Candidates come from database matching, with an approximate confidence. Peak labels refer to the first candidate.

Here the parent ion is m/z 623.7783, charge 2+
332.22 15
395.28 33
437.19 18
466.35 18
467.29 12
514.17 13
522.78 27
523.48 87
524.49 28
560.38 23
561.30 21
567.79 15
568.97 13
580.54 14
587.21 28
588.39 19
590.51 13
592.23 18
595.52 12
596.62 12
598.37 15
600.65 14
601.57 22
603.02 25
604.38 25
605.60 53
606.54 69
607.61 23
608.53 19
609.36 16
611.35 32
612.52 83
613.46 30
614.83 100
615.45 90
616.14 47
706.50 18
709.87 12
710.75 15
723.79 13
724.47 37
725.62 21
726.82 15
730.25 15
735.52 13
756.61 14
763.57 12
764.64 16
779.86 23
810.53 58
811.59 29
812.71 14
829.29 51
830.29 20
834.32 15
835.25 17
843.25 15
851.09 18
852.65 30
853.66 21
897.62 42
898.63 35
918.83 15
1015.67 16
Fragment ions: {"y3": 395.28, "y4": 466.35, "y5": 523.48, "y7": 810.53, "y8": 897.62, "b4": 437.19, "b6": 724.47, "b8": 852.65, "b9": 1015.67, "b3-H2O": 332.22, "b6-H2O": 706.50, "prec-H2O^2": 614.83, "y5+i": 524.49, "b6+i": 725.62, "y7+i": 811.59, "b8+i": 853.66}
Potential peptides:
* DSFSWTGAYGR [0.99]
Formula: C56H75N15O18 | Monoisotopic mass: 1245.5415 Da | Intensity explained: 33% | Observed mass: 1245.542 Da

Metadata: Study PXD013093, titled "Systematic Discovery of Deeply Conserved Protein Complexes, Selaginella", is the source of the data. The sample was prepared from Selaginella moellendorffii. Conditions of this sample: run type: fraction series; material: green tissue; extract: native protein extract, size exclusion chromatography; fraction: SEC fraction 23. The protease used was trypsin. The spectra were recorded on Orbitrap Fusion Lumos. Low-resolution MS/MS; allow 0.5 m/z on fragment masses.